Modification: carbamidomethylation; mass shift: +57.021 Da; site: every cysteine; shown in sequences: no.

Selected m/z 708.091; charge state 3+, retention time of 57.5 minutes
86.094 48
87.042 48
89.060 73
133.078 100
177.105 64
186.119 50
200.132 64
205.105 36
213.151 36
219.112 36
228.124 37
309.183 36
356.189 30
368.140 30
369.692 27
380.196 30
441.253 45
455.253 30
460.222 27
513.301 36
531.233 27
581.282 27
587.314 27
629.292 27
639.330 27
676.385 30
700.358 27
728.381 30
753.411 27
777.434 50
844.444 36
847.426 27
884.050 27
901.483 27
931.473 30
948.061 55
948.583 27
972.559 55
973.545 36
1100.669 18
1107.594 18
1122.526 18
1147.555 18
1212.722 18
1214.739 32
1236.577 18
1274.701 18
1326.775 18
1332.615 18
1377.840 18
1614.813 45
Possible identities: {"NIQVVLELLKALEENRLK": "60%"}
Explained peaks:
| m/z | ion |
|---|---|
| 86.09 | Imm-L/I |
| 356.19 | b3 |
| 455.25 | b4 |
| 513.30 | y4-NH3 |
| 884.05 | y15++ |
| 948.06 | y16++ |
| 972.56 | y8 |
| 1326.78 | y11 |

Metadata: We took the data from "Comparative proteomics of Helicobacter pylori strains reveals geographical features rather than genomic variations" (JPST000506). Recorded for this sample: organism: Helicobacter pylori. Digestion protease: trypsin.